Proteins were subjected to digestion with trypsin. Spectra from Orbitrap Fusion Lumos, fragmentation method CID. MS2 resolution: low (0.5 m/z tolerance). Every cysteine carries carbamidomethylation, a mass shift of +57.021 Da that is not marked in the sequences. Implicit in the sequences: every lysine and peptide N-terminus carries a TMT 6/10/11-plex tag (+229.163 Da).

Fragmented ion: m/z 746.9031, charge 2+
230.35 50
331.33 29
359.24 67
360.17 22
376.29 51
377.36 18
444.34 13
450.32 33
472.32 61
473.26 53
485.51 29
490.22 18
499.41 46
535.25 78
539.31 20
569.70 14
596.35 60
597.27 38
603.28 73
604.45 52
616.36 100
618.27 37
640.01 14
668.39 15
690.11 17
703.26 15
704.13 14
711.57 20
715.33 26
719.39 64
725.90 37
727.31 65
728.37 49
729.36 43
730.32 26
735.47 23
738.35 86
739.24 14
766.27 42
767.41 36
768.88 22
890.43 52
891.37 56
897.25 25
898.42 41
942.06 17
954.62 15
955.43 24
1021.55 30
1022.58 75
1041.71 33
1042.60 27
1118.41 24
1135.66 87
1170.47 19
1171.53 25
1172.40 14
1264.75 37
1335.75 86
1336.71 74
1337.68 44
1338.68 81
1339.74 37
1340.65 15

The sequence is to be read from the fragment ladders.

Precursor neutral mass is 1491.792 Da (m/z 746.9031, charge state 2+).

In the y series, reading runs from the C-terminus and begins at water plus a proton (19.018):
y1 376.29: +357.27 = K(+229.16)
y2 539.31: +163.02 = Y
y3 596.35: +57.04 = G
y4 727.31: +130.96 = M
y5 890.43: +163.12 = Y
y6 1021.55: +131.12 = M
How far from the last y ion to MH+? 471.25 = a gap (could be E + L/I, or N + Q, after taking off the terminal +229.16, in either order)

Starting from a proton (1.007), the b series reads from the N-terminus:
b1 359.24: +358.23 = E with the terminal +229.16
b2 472.32: +113.08 = L/I
b3 603.28: +130.96 = M
b4 766.27: +162.99 = Y

The spectrum matches ELMYMGYK, whose calculated mass is 1491.787 Da. The mass differences alone cannot distinguish L from I.

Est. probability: 0.99
Labelled peaks: [(331.33, "a1"), (359.24, "b1"), (360.17, "b1 M+1"), (376.29, "y1"), (377.36, "y1 M+1"), (444.34, "a2"), (472.32, "b2"), (539.31, "y2"), (596.35, "y3"), (603.28, "b3"), (727.31, "y4"), (766.27, "b4"), (890.43, "y5"), (1021.55, "y6")]